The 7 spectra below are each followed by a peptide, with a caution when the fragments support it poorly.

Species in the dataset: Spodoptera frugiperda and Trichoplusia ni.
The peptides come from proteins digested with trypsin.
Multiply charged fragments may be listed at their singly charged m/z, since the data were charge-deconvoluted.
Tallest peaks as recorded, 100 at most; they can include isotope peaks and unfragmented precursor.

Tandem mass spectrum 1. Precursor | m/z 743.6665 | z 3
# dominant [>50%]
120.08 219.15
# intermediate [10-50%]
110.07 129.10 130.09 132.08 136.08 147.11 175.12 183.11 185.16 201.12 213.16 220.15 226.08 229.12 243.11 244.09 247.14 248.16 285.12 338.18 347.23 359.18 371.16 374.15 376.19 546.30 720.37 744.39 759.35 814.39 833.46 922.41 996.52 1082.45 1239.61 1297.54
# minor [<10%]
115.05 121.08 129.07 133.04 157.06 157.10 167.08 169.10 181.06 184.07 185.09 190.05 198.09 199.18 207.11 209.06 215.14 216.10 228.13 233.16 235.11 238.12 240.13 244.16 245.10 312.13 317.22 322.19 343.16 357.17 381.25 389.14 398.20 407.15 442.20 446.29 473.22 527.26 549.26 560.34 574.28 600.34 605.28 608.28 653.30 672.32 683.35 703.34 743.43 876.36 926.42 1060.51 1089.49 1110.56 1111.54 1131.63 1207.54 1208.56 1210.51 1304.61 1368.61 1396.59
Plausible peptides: {"NQSFLDQVSQC(cam)YSGTHW(ox)R": "65%", "NQSFLDQVSQC(cam)YSGTH(ox)WR": "5%"}
The doubt is over which residue is modified.
Peak identities (best match): 120.08 -> imm F, 136.08 -> imm Y, 110.07 -> imm H, 226.08 -> b2-NH3+, 1297.54 -> y10+, 243.11 -> b2+, 175.12 -> y1+, 759.35 -> y6+, 376.19 -> internal FLD, 1082.45 -> y8+, 922.41 -> y7+, 359.18 -> y2-H2O+, 672.32 -> y5+, 121.08 -> imm F isotope, 357.17 -> internal LDQ, 1210.51 -> y9+, 343.16 -> internal DQV, 1396.59 -> y11+, 312.13 -> b3-H2O+, 133.04 -> imm C(cam)

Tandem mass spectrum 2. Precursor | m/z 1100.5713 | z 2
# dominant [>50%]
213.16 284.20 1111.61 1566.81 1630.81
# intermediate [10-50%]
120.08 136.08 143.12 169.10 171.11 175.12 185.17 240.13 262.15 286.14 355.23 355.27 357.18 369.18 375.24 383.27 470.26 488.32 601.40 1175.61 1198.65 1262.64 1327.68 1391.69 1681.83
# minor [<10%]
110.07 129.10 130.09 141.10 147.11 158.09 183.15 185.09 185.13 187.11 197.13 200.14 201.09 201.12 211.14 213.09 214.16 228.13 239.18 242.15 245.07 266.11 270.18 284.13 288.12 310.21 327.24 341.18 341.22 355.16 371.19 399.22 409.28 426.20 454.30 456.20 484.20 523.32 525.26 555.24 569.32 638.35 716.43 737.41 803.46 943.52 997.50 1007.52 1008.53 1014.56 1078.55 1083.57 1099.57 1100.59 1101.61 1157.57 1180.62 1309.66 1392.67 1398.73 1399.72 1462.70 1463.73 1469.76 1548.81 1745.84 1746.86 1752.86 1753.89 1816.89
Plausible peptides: {"VLAVADPAAESPAGM(ox)SDILLSR as its M+1 isotope": "99%"}
Modifications: oxidation on M15 | Elemental formula: C94H159N25O33S
Peak identities: 284.20 -> b3+, 1566.81 -> y16-CH4SO+, 213.16 -> b2+, 1630.81 -> y16+, 1111.61 -> y11-CH4SO+, 1175.61 -> y11+, 1198.65 -> y12-CH4SO+, 1262.64 -> y12+, 601.40 -> y5+, 1327.68 -> y13-CH4SO+, 171.11 -> internal AV, 357.18 -> internal AVAD, 185.17 -> a2+, 355.27 -> a4+, 143.12 -> internal AV-CO, 175.12 -> y1+, 369.18 -> internal PAAE, 355.23 -> internal LAVA, 262.15 -> y2+, 169.10 -> internal PA, 240.13 -> internal PAA, 488.32 -> y4+, 383.27 -> b4+, 1681.83 -> y17-CH4SO+, 375.24 -> y3+, 286.14 -> internal VAD, 1391.69 -> y13+, 242.15 -> internal AVA, 284.13 -> internal ADP, 185.13 -> internal LA, 1398.73 -> y14-CH4SO+, 141.10 -> internal PA-CO, 943.52 -> y9-CH4SO+, 1007.52 -> y9+, 1469.76 -> y15-CH4SO+, 803.46 -> y7+, 214.16 -> b2+ isotope, 355.16 -> internal ADPA, 716.43 -> y6+, 201.12 -> internal LS, 213.09 -> internal DP, 569.32 -> b6+, 1014.56 -> y10-CH4SO+, 288.12 -> internal AES, 1078.55 -> y10+, 185.09 -> internal SP, 454.30 -> b5+, 201.09 -> internal AE, 158.09 -> y1-NH3+, 737.41 -> b8+, 1745.84 -> y17+, 1816.89 -> y18+

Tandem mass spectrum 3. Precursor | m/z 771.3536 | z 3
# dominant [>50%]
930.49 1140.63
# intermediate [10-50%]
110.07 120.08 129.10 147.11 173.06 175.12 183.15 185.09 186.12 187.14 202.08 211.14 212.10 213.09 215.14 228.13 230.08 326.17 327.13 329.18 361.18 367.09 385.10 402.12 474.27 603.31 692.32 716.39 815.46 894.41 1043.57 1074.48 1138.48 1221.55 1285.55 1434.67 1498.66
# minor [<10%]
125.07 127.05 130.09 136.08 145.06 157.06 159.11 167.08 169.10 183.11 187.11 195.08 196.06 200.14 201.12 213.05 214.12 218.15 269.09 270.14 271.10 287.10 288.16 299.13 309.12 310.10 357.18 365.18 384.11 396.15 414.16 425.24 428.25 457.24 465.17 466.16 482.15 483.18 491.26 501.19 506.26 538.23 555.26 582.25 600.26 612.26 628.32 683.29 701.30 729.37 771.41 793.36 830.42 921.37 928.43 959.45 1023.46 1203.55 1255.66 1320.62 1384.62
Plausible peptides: {"DPNSSVTLNVFDETTHW(kyn)M(ox)AK": "90%"}
Modifications: oxidation to kynurenine on W17 and oxidation on M18 | Elemental formula: C99H150N26O36S
Peak identities: 185.09 -> a2+, 120.08 -> imm F, 1285.55 -> y10+, 1221.55 -> y10-CH4SO+, 213.09 -> b2+, 474.27 -> internal LNVF, 329.18 -> internal TLN, 327.13 -> b3+, 110.07 -> imm H, 692.32 -> y5+, 147.11 -> y1+, 129.10 -> y1-H2O+, 1074.48 -> y9-CH4SO+, 1138.48 -> y9+, 894.41 -> y7+, 1498.66 -> y12+, 1434.67 -> y12-CH4SO+, 555.26 -> y4+, 299.13 -> a3+, 414.16 -> b4+, 959.45 -> y8-CH4SO+, 310.10 -> b3-NH3+, 1023.46 -> y8+, 428.25 -> internal VTLN, 793.36 -> y6+, 130.09 -> y1-NH3+, 365.18 -> y3+, 218.15 -> y2+, 628.32 -> y5-CH4SO+, 201.12 -> y2-NH3+, 830.42 -> y7-CH4SO+, 538.23 -> y4-NH3+, 195.08 -> b2-H2O+, 582.25 -> b6-H2O+, 396.15 -> b4-H2O+, 483.18 -> b5-H2O+, 200.14 -> y2-H2O+, 1384.62 -> y11+, 309.12 -> b3-H2O+, 729.37 -> y6-CH4SO+, 1320.62 -> y11-CH4SO+, 600.26 -> b6+, 501.19 -> b5+, 701.30 -> b7+, 491.26 -> y4-CH4SO+, 928.43 -> b9+

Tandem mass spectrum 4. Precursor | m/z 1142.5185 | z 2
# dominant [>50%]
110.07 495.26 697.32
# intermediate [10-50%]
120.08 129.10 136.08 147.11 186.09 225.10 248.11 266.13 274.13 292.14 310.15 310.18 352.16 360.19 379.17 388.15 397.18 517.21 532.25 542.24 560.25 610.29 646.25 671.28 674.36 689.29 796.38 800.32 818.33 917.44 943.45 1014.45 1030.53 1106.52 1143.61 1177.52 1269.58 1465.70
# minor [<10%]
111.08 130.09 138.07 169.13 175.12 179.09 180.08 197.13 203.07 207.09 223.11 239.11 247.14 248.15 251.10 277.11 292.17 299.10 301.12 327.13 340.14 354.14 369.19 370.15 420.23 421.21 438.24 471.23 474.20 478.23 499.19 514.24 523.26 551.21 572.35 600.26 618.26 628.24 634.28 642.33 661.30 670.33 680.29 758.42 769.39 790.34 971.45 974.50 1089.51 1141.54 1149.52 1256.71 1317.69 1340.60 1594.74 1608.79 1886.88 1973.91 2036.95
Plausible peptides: {"ATHSYEEPVYYFVSDGQYK as its M+1 isotope": "99%"}
Modifications: none | Elemental formula: C106H143N23O34
Peak identities: 110.07 -> imm H, 697.32 -> y6+, 495.26 -> y4+, 310.15 -> b3+, 1465.70 -> y12+, 397.18 -> b4+, 818.33 -> b7+, 225.10 -> internal HS, 689.29 -> b6+, 379.17 -> b4-H2O+, 310.18 -> y2+, 136.08 -> imm Y, 292.14 -> b3-H2O+, 796.38 -> y7+, 943.45 -> y8+, 542.24 -> b5-H2O+, 1106.52 -> y9+, 1177.52 -> b10+, 1269.58 -> y10+, 147.11 -> y1+, 800.32 -> b7-H2O+, 129.10 -> y1-H2O+, 1014.45 -> b9+, 517.21 -> internal HSYE, 560.25 -> b5+, 671.28 -> b6-H2O+, 120.08 -> imm F, 360.19 -> internal PVY, 186.09 -> internal GQ, 532.25 -> a5+, 239.11 -> internal TH, 369.19 -> a4+, 207.09 -> internal HS-H2O, 523.26 -> internal PVYY, 670.33 -> internal PVYYF, 769.39 -> internal PVYYFV, 474.20 -> internal YYF, 130.09 -> y1-NH3+, 197.13 -> internal PV, 661.30 -> a6+, 169.13 -> internal PV-CO, 1594.74 -> y13+, 421.21 -> y3-NH3+, 327.13 -> internal YY, 223.11 -> internal SY-CO, 790.34 -> a7+, 292.17 -> y2-H2O+, 1149.52 -> a10+, 111.08 -> imm H isotope, 301.12 -> internal DGQ, 420.23 -> y3-H2O+, 680.29 -> y6-NH3+, 438.24 -> y3+, 251.10 -> internal SY, 478.23 -> y4-NH3+, 203.07 -> internal SD, 247.14 -> internal FV

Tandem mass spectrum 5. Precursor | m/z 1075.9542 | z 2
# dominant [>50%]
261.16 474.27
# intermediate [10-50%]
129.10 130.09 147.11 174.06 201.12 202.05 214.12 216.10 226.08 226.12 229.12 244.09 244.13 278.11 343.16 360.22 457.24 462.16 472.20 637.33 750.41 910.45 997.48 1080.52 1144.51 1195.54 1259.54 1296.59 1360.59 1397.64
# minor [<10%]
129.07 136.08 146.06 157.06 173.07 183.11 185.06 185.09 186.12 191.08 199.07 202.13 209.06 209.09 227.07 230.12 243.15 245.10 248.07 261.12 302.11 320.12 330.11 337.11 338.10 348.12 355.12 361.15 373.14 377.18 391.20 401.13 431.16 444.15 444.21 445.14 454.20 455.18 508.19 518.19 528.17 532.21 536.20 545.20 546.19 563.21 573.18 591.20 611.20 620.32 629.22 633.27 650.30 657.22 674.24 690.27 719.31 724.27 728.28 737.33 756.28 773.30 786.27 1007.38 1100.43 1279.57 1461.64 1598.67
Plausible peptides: {"ENEEWTTDM(ox)SC(cam)LYNVNK as its M+2 isotope": "45%", "EENEWTTDM(ox)SC(cam)LYNVNK as its M+2 isotope": "30%"}
These differ by one swap of neighbours.
Peak identities (best match): 261.16 -> y2+, 474.27 -> y4+, 637.33 -> y5+, 244.09 -> b2+, 360.22 -> y3+, 129.10 -> y1-H2O+, 226.08 -> b2-H2O+, 147.11 -> y1+, 1296.59 -> y11-CH4SO+, 997.48 -> y8+, 244.13 -> y2-NH3+, 750.41 -> y6+, 1360.59 -> y11+, 1195.54 -> y10-CH4SO+, 216.10 -> a2+, 1259.54 -> y10+, 1397.64 -> y12-CH4SO+, 278.11 -> internal YN, 910.45 -> y7+, 214.12 -> internal NV, 1080.52 -> y9-CH4SO+, 130.09 -> y1-NH3+, 457.24 -> y4-NH3+, 1144.51 -> y9+, 136.08 -> imm Y, 373.14 -> b3+, 355.12 -> b3-H2O+, 1461.64 -> y12+, 243.15 -> y2-H2O+, 186.12 -> internal NV-CO, 227.07 -> b2-NH3+, 391.20 -> internal LYN, 361.15 -> internal SC(cam)L, 377.18 -> internal YNV, 245.10 -> b2+ isotope, 248.07 -> internal SC(cam), 508.19 -> internal M(ox)SC(cam)L

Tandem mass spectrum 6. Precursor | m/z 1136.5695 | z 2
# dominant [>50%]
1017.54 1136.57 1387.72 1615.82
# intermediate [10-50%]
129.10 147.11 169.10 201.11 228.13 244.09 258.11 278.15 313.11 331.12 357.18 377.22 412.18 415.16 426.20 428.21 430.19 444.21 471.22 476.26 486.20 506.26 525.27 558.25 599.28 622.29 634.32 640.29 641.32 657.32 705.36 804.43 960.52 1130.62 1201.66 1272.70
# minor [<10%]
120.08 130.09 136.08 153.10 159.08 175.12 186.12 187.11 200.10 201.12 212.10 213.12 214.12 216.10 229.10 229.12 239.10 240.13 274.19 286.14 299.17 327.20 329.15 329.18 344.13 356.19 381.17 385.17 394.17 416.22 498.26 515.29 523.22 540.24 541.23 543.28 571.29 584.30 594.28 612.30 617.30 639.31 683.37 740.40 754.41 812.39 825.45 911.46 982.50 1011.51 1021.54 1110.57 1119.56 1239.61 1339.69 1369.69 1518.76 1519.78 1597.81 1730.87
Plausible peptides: {"VSAGDLNPMN(deam)AAIGGVVAQEVMK": "99%"}
Modifications: deamidation on N10 | Elemental formula: C96H162N26O33S2 | From protein: E1 ubiquitin-activating enzyme (LOC118269427, A0A2H1X2R9) | Protein's organism: Spodoptera frugiperda
Peak identities: 1615.82 -> y16+, 1017.54 -> y10+, 1387.72 -> y14+, 1136.57 -> precursor++, 1272.70 -> y13+, 705.36 -> y6+, 1201.66 -> y12+, 331.12 -> internal SAGD, 1130.62 -> y11+, 804.43 -> y7+, 244.09 -> internal AGD, 657.32 -> b7+, 412.18 -> b5-H2O+, 430.19 -> b5+, 506.26 -> y4+, 640.29 -> b7-NH3+, 228.13 -> internal LN, 634.32 -> y5+, 169.10 -> b2-H2O+, 415.16 -> internal PMN(deam)A, 278.15 -> y2+, 960.52 -> y9+, 377.22 -> y3+, 599.28 -> internal PMN(deam)AAI, 428.21 -> internal VAQE, 486.20 -> internal PMN(deam)AA, 147.11 -> y1+, 357.18 -> internal QEV, 129.10 -> y1-H2O+, 258.11 -> internal QE, 201.11 -> internal PM-CO, 525.27 -> b6-H2O+, 187.11 -> b2+, 240.13 -> b3-H2O+, 159.08 -> internal SA, 639.31 -> b7-H2O+, 515.29 -> a6+, 229.10 -> internal PM, 543.28 -> b6+, 1597.81 -> y16-H2O+, 329.15 -> internal AQE, 200.10 -> internal AQ, 212.10 -> internal NP, 216.10 -> internal SAG, 344.13 -> internal PMN(deam), 229.12 -> internal DL, 617.30 -> y5-NH3+, 201.12 -> internal DL-CO, 286.14 -> internal GDL, 130.09 -> y1-NH3+, 327.20 -> internal IGGV, 214.12 -> internal GGV, 299.17 -> internal VAQ, 1518.76 -> y15+

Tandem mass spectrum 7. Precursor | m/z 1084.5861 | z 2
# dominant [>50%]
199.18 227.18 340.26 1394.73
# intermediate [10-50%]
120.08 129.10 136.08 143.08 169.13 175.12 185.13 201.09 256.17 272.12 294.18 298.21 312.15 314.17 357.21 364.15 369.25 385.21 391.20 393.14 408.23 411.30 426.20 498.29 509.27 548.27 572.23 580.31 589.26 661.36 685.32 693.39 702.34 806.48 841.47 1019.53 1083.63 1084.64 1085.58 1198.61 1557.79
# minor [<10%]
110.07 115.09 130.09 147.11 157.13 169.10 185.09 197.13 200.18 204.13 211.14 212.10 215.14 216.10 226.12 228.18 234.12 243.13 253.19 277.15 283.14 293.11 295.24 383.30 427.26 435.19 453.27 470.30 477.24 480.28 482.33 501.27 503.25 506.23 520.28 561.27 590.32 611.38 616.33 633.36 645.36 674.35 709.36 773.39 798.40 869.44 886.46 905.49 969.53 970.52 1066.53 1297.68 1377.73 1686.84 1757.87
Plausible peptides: {"IILAAEYPVDNYILATNFK": "99%"}
Modifications: none | Elemental formula: C103H158N22O29
Peak identities: 227.18 -> b2+, 1394.73 -> y12+, 199.18 -> a2+, 340.26 -> b3+, 693.39 -> y6+, 385.21 -> internal LAAE, 369.25 -> internal ILAA, 298.21 -> internal ILA, 256.17 -> internal LAA, 580.31 -> y5+, 509.27 -> y4+, 272.12 -> internal AAE, 702.34 -> internal PVDNYI, 589.26 -> internal PVDNY, 185.13 -> internal LA, 1557.79 -> y13+, 411.30 -> b4+, 806.48 -> y7+, 201.09 -> internal AE, 312.15 -> internal PVD, 120.08 -> imm F, 136.08 -> imm Y, 1198.61 -> y10+, 364.15 -> internal AEY, 391.20 -> y3-NH3+, 129.10 -> y1-H2O+, 143.08 -> internal AA, 294.18 -> y2+, 408.23 -> y3+, 393.14 -> internal DNY, 426.20 -> internal PVDN, 169.13 -> internal PV-CO, 1019.53 -> y18-NH3++, 147.11 -> y1+, 435.19 -> internal AAEY, 482.33 -> b5+, 197.13 -> internal PV, 228.18 -> b2+ isotope, 277.15 -> y2-NH3+, 293.11 -> internal EY, 1297.68 -> y11+, 969.53 -> y8+, 383.30 -> a4+, 506.23 -> internal DNYI, 115.09 -> internal AA-CO, 157.13 -> internal LA-CO, 611.38 -> b6+, 216.10 -> internal TN, 130.09 -> y1-NH3+, 200.18 -> a2+ isotope, 1757.87 -> y15+, 1686.84 -> y14+